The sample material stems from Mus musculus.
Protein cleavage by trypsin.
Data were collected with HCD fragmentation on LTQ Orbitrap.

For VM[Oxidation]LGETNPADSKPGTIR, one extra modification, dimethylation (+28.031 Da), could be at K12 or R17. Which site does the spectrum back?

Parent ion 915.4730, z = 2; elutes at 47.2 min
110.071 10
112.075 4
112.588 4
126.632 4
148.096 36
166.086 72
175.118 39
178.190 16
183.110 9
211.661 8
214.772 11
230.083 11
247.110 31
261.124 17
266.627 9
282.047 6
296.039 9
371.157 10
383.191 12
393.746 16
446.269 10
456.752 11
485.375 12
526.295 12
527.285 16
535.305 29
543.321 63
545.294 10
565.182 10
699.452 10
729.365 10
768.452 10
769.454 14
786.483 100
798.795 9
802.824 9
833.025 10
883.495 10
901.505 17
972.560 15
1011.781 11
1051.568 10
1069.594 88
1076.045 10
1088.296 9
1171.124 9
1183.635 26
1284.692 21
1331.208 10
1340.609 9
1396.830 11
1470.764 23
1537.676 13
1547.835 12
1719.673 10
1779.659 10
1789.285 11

A modification at K12 accounts for y1 at 175.118, y4 at 446.269 and y5 at 543.321, whereas one at R17 does not. The answer is K12, corresponding to VM[Oxidation]LGETNPADSK[Dimethyl]PGTIR.

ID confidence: good
Assignments:
175.118: y1
183.110: b2-CH4SO
247.110: b2
261.124: int(M[Oxidation]L)
371.157: int(PADS)
446.269: y4
526.295: y5-NH3
535.305: y10²⁺
543.321: y5
699.452: y6
769.454: y7-NH3
786.483: y7
883.495: y8-H2O
901.505: y8
972.560: y9
1069.594: y10
1183.635: y11
1284.692: y12
1470.764: y14